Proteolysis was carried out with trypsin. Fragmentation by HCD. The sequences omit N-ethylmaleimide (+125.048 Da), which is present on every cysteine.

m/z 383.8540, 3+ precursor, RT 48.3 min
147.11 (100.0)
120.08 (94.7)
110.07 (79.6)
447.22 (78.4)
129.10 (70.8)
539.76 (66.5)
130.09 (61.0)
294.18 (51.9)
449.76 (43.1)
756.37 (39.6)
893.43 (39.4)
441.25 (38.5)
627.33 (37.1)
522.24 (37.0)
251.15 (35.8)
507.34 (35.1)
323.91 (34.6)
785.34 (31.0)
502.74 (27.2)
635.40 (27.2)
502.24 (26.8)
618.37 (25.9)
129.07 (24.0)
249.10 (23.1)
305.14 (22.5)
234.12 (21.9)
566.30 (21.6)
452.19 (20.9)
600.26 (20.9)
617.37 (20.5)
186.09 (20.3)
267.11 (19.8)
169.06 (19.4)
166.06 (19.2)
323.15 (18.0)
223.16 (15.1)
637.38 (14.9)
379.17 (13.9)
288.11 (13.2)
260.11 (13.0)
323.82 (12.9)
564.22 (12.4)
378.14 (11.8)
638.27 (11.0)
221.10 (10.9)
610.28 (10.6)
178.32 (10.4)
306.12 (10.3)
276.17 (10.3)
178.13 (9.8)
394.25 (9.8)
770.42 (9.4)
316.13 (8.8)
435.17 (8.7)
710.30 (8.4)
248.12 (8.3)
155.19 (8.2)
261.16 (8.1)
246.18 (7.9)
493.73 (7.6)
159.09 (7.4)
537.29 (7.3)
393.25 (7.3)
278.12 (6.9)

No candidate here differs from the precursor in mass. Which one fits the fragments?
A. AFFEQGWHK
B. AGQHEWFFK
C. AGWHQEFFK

Candidate B, AGQHEWFFK.

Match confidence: high, 99%
Fragment annotation:
m/z 147.11: y1
m/z 120.08: imm(F)
m/z 110.07: imm(H)
m/z 447.22: y6^2+
m/z 129.10: y1-18
m/z 539.76: y8^2+
m/z 130.09: y1-17
m/z 294.18: y2
m/z 756.37: y5
m/z 893.43: y6
m/z 441.25: y3
m/z 627.33: y4
m/z 502.74: y7-17^2+
m/z 502.24: y7-18^2+
m/z 129.07: b2
m/z 249.10: internal HE-18
m/z 452.19: internal GQHE
m/z 600.26: internal HEWF
m/z 186.09: internal GQ
m/z 267.11: internal HE
m/z 323.15: internal GQH
m/z 276.17: y2-18
m/z 316.13: internal EW
m/z 159.09: imm(W)